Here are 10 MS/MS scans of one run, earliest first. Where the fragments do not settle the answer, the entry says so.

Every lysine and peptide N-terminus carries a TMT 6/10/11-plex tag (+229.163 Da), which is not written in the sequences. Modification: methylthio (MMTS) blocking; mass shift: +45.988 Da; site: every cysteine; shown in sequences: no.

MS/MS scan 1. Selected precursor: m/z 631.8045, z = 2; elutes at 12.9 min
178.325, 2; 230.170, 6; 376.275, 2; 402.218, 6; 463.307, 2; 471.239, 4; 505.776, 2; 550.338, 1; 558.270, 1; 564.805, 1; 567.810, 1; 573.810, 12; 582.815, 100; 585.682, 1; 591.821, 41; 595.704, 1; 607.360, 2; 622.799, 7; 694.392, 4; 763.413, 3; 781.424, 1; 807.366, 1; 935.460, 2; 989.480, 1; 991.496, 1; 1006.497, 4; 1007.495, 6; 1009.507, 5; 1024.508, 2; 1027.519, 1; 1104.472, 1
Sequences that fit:
1. GDS[Phospho]SGSSK | confident
Monoisotopic mass: 1261.5957 Da | Share of listed intensity explained: 62% | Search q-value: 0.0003
Marked peaks: y1 = 376.275; y2 = 463.307; y3 = 550.338; y4 = 607.360; y5 = 694.392; b2 = 402.218; y6-H3PO4 = 763.413; b3-H3PO4 = 471.239; b4-H3PO4 = 558.270; parent-H3PO4++ = 582.815; parent-H2O++ = 622.799; cleaved tag = 230.170

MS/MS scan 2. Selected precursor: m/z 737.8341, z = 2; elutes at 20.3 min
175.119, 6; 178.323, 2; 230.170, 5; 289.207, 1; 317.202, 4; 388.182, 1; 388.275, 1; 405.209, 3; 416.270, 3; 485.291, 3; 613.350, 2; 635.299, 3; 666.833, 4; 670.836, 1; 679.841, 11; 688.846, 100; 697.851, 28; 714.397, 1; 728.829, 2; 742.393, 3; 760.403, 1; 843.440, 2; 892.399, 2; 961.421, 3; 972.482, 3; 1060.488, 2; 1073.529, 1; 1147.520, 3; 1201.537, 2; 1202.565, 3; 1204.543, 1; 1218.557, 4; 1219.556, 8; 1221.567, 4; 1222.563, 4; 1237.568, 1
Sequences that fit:
1. SVS[Phospho]QETETER | confident
Monoisotopic mass: 1473.6551 Da | Share of listed intensity explained: 67%
Marked peaks: y1 = 175.119; y3 = 405.209; y5 = 635.299; y7 = 892.399; b1 = 317.202; b2 = 416.270; y3-NH3 = 388.182; y8-H3PO4 = 961.421; y9-H3PO4 = 1060.488; b3-H3PO4 = 485.291; b4-H3PO4 = 613.350; b5-H3PO4 = 742.393; b6-H3PO4 = 843.440; b7-H3PO4 = 972.482; b8-H3PO4 = 1073.529; b9-H3PO4 = 1202.565; a1 = 289.207; a2 = 388.275; parent-H3PO4++ = 688.846; parent-H2O++ = 728.829; cleaved tag = 230.170

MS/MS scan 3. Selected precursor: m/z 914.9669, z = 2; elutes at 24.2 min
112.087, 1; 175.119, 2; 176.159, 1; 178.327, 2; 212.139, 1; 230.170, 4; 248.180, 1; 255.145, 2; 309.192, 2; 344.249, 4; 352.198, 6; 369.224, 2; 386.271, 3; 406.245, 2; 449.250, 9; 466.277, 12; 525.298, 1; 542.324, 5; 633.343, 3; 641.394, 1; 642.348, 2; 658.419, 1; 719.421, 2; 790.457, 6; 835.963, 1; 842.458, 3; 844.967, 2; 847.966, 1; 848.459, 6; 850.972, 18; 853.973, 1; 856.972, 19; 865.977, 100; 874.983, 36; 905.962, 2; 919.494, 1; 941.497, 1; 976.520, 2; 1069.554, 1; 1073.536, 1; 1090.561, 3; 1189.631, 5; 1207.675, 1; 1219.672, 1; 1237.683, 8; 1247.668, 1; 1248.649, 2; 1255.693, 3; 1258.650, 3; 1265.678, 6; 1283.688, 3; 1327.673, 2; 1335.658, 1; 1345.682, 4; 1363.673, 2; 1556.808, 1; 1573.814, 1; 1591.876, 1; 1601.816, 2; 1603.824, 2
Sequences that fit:
1. RSS[Phospho]VNGEAGPVPPPR | probable
2. RS[Phospho]SVNGEAGPVPPPR | unlikely
Monoisotopic mass: 1827.9196 Da | Share of listed intensity explained: 57%
Marked peaks (best match): y1 = 175.119; y3 = 369.224; y4 = 466.277; y7 = 719.421; y8 = 790.457; y9 = 919.494; y10 = 976.520; y11 = 1090.561; y12 = 1189.631; b1 = 386.271; y2-NH3 = 255.145; y3-NH3 = 352.198; y4-NH3 = 449.250; y11-NH3 = 1073.536; y13-H3PO4 = 1258.650; y14-H3PO4 = 1345.682; b3-H3PO4 = 542.324; b4-H3PO4 = 641.394; b7-H3PO4 = 941.497; b9-H3PO4 = 1069.554; b11-H3PO4 = 1265.678; b11-H3PO4++ = 633.343; parent-H3PO4++ = 865.977; parent-H2O++ = 905.962; R-NH3 immonium = 112.087; cleaved tag = 230.170

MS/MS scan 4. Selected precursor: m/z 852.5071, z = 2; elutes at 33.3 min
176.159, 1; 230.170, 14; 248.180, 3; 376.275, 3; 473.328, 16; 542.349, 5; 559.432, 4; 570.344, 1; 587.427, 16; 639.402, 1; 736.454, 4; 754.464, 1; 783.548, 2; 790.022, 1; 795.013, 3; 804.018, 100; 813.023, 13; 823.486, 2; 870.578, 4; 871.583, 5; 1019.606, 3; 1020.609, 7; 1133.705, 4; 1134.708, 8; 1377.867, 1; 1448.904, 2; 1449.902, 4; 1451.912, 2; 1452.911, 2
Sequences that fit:
1. KPVSPPS[Phospho]PK | confident
Monoisotopic mass: 1702.9991 Da | Share of listed intensity explained: 34% | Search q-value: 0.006
Marked peaks: y1 = 376.275; y2 = 473.328; b1 = 587.427; b3 = 783.548; b4 = 870.578; y3-H3PO4 = 542.349; y4-H3PO4 = 639.402; y5-H3PO4 = 736.454; y6-H3PO4 = 823.486; y8-H3PO4 = 1019.606; b7-H3PO4 = 1133.705; a1 = 559.432; cleaved tag = 230.170

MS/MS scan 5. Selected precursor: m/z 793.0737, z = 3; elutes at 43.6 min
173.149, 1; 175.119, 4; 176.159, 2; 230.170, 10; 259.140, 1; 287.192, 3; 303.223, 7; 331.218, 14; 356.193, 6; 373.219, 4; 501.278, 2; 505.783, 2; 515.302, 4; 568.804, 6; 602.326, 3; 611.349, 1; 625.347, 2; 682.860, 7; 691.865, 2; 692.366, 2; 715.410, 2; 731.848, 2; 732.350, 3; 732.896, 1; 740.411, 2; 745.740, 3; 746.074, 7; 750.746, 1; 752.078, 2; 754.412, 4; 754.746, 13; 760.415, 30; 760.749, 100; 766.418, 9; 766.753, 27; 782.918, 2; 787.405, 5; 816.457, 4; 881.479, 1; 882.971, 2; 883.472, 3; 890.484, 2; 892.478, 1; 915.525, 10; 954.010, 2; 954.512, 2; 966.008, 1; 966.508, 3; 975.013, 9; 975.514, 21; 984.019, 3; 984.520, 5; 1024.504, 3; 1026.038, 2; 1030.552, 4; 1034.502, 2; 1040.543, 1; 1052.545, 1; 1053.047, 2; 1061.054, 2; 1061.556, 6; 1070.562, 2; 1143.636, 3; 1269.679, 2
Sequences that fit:
1. TPSPAGGGRGS[Phospho]LDVTLTQPTR | confident
Monoisotopic mass: 2376.2001 Da | Share of listed intensity explained: 45% | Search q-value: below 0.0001
Marked peaks: y1 = 175.119; y3 = 373.219; y4 = 501.278; y5 = 602.326; y6 = 715.410; y7 = 816.457; y8 = 915.525; y9 = 1030.552; y10 = 1143.636; b1 = 331.218; b3 = 515.302; b6 = 740.411; b9++ = 505.783; b13++ = 731.848; y2-NH3 = 259.140; y3-NH3 = 356.193; y12-H3PO4 = 1269.679; y18-H3PO4++ = 882.971; y20-H3PO4++ = 975.013; b11-H3PO4++ = 568.804; b12-H3PO4++ = 625.347; b13-H3PO4++ = 682.860; b15-H3PO4++ = 782.918; b18-H3PO4++ = 954.010; a1 = 303.223; parent-H3PO4+++ = 760.415; parent-NH3+++ = 787.405; cleaved tag = 230.170; b13++ iso1 = 732.350; y18-H3PO4++ iso1 = 883.472; b18-H3PO4++ iso1 = 954.512; y20-H3PO4++ iso1 = 975.514

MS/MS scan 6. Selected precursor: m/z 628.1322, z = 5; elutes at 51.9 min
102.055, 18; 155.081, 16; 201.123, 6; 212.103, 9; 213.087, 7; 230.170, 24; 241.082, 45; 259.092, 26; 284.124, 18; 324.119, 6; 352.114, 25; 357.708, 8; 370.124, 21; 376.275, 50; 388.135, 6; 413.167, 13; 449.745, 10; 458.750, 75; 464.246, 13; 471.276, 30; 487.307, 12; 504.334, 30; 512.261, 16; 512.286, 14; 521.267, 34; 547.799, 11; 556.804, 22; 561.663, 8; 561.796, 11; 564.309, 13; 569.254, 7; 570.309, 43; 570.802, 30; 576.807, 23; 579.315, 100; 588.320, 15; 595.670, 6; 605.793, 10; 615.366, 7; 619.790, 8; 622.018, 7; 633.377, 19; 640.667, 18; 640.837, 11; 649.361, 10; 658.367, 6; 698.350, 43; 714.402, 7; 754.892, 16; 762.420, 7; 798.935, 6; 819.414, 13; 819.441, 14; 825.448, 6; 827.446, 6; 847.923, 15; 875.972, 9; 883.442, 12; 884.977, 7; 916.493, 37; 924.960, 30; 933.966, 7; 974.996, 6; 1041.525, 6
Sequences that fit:
1. AST[Phospho]PKEQDLEGATVVGVPGEEQK | possible
2. AS[Phospho]TPKEQDLEGATVVGVPGEEQK | possible
Marked peaks (best match): y1 = 376.275; y2 = 504.334; y3 = 633.377; y4 = 762.420; y5 = 819.441; y6 = 916.493; y6++ = 458.750; b3 = 569.254; b5++ = 512.286; b6++ = 576.807; b7++ = 640.837; b8++ = 698.350; b9++ = 754.892; b10++ = 819.414; b11++ = 847.923; b12++ = 883.442; b13++ = 933.966; y2-NH3 = 487.307; y3-H2O = 615.366; y6-H2O++ = 449.745; b3-H3PO4 = 471.276; b8-H3PO4++ = 649.361; b11-H3PO4++ = 798.935; b13-H3PO4++ = 884.977; b13-H2O++ = 924.960; b14-NH3++ = 974.996; internal PG = 155.081; internal TV = 201.123; internal EE-H2O = 241.082; internal EE = 259.092; internal PGE = 284.124; internal PGEE = 413.167; internal PKEQD = 827.446; E immonium = 102.055; cleaved tag = 230.170

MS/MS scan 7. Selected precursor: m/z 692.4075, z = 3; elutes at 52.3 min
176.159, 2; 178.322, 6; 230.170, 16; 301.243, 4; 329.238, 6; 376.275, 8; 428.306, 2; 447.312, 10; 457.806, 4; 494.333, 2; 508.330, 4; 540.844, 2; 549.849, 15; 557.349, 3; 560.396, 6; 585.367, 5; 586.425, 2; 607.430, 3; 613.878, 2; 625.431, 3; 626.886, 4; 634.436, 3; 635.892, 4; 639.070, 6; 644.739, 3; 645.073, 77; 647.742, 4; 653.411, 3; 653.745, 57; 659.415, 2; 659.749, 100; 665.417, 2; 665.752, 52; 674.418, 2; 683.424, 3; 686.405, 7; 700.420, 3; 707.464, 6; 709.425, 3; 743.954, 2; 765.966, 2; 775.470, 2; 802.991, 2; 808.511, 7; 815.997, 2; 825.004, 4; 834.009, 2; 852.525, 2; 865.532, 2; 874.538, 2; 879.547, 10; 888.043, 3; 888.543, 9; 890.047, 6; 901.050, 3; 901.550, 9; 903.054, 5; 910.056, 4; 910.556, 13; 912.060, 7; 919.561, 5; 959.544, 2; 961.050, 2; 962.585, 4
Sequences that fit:
1. VVEKTT[Phospho]ATFIAK | probable
Monoisotopic mass: 2074.2048 Da | Share of listed intensity explained: 41%
Marked peaks: y1 = 376.275; y2 = 447.312; y3 = 560.396; y4 = 707.464; y5 = 808.511; y6 = 879.547; b1 = 329.238; b2 = 428.306; b3 = 557.349; b4++ = 457.806; b5++ = 508.330; y7-H3PO4 = 962.585; y10-H3PO4++ = 775.470; y11-H3PO4++ = 825.004; b6-H3PO4++ = 549.849; b7-H3PO4++ = 585.367; b8-H3PO4++ = 635.892; b9-H3PO4++ = 709.425; b10-H3PO4++ = 765.966; a1 = 301.243; parent-H3PO4+++ = 659.749; parent-H2O+++ = 686.405; cleaved tag = 230.170

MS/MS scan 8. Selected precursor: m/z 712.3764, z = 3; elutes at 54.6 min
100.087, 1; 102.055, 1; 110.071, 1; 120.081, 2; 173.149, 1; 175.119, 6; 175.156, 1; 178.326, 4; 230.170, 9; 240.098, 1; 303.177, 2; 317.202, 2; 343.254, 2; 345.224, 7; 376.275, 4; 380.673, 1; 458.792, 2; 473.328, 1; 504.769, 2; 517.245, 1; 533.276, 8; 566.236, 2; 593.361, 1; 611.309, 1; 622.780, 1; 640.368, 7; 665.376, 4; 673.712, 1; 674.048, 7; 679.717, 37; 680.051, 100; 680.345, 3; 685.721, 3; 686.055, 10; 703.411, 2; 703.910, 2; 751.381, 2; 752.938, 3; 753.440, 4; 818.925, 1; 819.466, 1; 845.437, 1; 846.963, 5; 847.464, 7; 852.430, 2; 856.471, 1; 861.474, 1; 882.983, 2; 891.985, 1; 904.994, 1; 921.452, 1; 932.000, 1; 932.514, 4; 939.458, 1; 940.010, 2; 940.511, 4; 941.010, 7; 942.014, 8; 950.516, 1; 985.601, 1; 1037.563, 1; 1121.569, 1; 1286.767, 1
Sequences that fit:
1. STDFATSLS[Phospho]VKDAVR | probable
Monoisotopic mass: 2134.1077 Da | Share of listed intensity explained: 34% | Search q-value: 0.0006
Marked peaks: y1 = 175.119; y3 = 345.224; y6++ = 458.792; b1 = 317.202; b3 = 533.276; b4 = 680.345; b5 = 751.381; b6 = 852.430; b7 = 939.458; y7-H3PO4 = 985.601; y9-H3PO4++ = 593.361; y10-H3PO4 = 1286.767; y12-H3PO4++ = 752.938; b7-H2O = 921.452; b9-H3PO4 = 1121.569; b12-H3PO4++ = 846.963; parent-H3PO4+++ = 679.717; F immonium = 120.081; cleaved tag = 230.170; y12-H3PO4++ iso1 = 753.440; b12-H3PO4++ iso1 = 847.464

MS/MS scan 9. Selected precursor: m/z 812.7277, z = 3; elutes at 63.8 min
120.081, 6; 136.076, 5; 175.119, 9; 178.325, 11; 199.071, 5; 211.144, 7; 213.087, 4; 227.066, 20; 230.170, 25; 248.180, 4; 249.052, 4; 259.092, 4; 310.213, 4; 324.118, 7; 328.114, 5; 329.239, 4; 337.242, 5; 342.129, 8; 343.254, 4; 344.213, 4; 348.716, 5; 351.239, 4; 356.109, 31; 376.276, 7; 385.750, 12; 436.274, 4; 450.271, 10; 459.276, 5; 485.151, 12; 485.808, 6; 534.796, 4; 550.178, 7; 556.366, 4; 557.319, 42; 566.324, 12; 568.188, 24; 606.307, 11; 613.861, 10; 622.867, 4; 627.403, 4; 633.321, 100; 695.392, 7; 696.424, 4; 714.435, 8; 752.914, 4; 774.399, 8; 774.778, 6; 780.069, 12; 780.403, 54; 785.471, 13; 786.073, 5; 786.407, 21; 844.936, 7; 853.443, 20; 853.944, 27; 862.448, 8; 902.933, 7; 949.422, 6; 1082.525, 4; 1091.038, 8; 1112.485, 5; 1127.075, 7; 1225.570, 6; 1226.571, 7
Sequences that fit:
1. NKS[Phospho]EVDLYNSDPLVCR | confident
Monoisotopic mass: 2435.1632 Da | Share of listed intensity explained: 47% | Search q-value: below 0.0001
Marked peaks: y1 = 175.119; y2 = 324.118; y5 = 633.321; y8 = 949.422; y9 = 1112.485; y10 = 1225.570; b1 = 344.213; b2++ = 351.239; b6++ = 606.307; b3-H3PO4++ = 385.750; b4-H3PO4++ = 450.271; b6-H3PO4++ = 557.319; b7-H3PO4++ = 613.861; b8-H3PO4++ = 695.392; b11-H3PO4++ = 853.443; parent-H3PO4+++ = 780.069; internal PLV = 310.213; Y immonium = 136.076; cleaved tag = 230.170; b11-H3PO4++ iso1 = 853.944; y10 iso1 = 1226.571

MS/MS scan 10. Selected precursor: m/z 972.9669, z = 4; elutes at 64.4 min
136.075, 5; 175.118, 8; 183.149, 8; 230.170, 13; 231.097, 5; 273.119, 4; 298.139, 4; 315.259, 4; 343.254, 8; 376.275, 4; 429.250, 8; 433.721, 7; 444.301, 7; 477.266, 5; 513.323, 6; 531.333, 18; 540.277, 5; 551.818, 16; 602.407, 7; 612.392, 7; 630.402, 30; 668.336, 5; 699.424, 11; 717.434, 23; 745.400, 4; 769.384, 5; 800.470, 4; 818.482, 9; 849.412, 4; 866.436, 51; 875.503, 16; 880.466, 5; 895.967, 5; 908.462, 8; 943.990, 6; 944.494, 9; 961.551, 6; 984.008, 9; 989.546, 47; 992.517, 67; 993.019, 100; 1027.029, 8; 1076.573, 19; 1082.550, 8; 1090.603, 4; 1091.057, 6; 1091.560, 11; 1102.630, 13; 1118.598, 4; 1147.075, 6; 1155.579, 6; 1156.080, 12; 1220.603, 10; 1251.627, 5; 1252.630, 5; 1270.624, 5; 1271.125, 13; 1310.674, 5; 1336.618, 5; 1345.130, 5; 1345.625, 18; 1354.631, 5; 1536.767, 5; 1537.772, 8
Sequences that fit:
1. ITSVSTGNLCTEEQS[Phospho]PPPRPEAYPIPTQTYTR | confident
Monoisotopic mass: 3887.8314 Da | Share of listed intensity explained: 84% | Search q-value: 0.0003
Marked peaks: y1 = 175.118; y4 = 540.277; y5 = 668.336; y6 = 769.384; y7 = 866.436; y7++ = 433.721; y9 = 1076.573; y11 = 1310.674; y13 = 1536.767; y16++ = 943.990; y17++ = 992.517; b1 = 343.254; b2 = 444.301; b3 = 531.333; b4 = 630.402; b5 = 717.434; b6 = 818.482; b7 = 875.503; b8 = 989.546; b9 = 1102.630; b10 = 1251.627; y7-NH3 = 849.412; y17-NH3++ = 984.008; y18-H3PO4++ = 1027.029; y19-H3PO4++ = 1091.057; y20-H3PO4++ = 1155.579; y22-H3PO4++ = 1270.624; y23-H3PO4++ = 1345.130; b3-H2O = 513.323; b4-H2O = 612.392; b5-H2O = 699.424; b6-H2O = 800.470; a1 = 315.259; a4 = 602.407; a8 = 961.551; internal TE = 231.097; internal TGN = 273.119; internal PEA = 298.139; Y immonium = 136.075; cleaved tag = 230.170; y16++ iso1 = 944.494; y17++ iso1 = 993.019; y19-H3PO4++ iso1 = 1091.560; y20-H3PO4++ iso1 = 1156.080; b10 iso1 = 1252.630; y22-H3PO4++ iso1 = 1271.125; y13 iso1 = 1537.772

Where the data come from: Derived from Mus musculus. Experimental condition: strain: C57BL/6J; material: quadriceps muscle; extract: TiO2 phosphopeptide enrichment (acetyl-lysine flow-through); sex: female; mixed groups: young, aged, aged + Corylin, pooled reference. Digested with trypsin. The instrument used was Orbitrap Fusion Lumos.